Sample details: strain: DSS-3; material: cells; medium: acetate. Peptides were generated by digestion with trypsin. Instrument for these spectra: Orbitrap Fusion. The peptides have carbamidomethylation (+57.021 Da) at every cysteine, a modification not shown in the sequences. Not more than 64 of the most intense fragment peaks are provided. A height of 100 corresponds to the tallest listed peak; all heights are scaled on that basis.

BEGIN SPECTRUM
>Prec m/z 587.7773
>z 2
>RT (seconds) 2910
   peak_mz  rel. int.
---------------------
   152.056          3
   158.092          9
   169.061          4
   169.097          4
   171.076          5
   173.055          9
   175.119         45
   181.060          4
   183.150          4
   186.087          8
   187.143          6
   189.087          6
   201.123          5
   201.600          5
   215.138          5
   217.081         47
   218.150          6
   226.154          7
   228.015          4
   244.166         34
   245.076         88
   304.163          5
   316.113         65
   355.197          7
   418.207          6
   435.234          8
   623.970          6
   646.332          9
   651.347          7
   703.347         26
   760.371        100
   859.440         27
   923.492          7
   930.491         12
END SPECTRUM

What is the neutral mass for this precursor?
Neutral mass = 2 × (m/z − 1.00728) = 1173.540 Da.

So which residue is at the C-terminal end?
That is arginine (R).

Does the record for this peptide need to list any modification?
No modification to report.

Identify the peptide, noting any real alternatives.
DEAVGGPNPYR [99%]

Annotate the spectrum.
[(175.119, "y1"), (435.234, "y3"), (646.332, "y5"), (703.347, "y6"), (760.371, "y7"), (859.440, "y8"), (245.076, "b2"), (316.113, "b3"), (158.092, "y1-NH3"), (418.207, "y3-NH3"), (217.081, "a2")]